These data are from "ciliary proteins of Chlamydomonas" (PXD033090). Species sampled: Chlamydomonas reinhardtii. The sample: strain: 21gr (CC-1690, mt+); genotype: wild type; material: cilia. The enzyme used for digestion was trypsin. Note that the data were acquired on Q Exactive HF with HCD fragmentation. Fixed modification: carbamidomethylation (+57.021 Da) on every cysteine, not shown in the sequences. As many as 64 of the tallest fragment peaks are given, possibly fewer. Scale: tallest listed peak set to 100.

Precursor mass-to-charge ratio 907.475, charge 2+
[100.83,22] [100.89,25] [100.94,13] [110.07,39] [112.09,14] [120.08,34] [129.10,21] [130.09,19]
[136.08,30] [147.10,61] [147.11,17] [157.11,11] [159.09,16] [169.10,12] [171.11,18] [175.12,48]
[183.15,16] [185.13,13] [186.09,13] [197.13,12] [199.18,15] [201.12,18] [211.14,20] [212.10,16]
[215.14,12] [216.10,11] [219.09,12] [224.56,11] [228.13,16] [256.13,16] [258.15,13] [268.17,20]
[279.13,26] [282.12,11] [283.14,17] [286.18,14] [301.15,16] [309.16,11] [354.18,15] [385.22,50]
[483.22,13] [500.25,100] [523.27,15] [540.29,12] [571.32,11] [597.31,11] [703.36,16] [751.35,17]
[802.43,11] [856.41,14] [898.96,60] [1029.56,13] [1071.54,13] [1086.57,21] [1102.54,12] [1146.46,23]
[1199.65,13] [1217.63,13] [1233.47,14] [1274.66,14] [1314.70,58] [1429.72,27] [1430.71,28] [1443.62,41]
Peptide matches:
#1 RLDDVLFVGAMGPPGGGR (90%)
Modifications: none
Molecular formula: C79H128N24O23S
Monoisotopic mass: 1812.9305 Da
Explained intensity: 40%
Bond coverage: 7 of 17
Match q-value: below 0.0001
Source protein: AAA+ ATPase domain-containing protein (CHLRE_02g107050v5, A0A2K3E2P7)
Organism: Chlamydomonas reinhardtii
Identified fragments: 175.12 (y1 +R), 540.29 (y6), 597.31 (y7 +G), 856.41 (y10 +GAM), 1102.54 (y12 +FV), 1314.70 (y14 +VL), 1429.72 (y15 +D), 385.22 (b3 +RLD), 500.25 (b4 +D), 1217.63 (b11), 1274.66 (b12 +G), 157.11 (y1-H2O), 523.27 (y6-NH3), 483.22 (b4-NH3), 898.96 (precursor-NH3^2+), 212.10 (internal PGG), 228.13 (internal VGA), 309.16 (internal GPPG), 112.09 (immonium R-NH3), 120.08 (immonium F)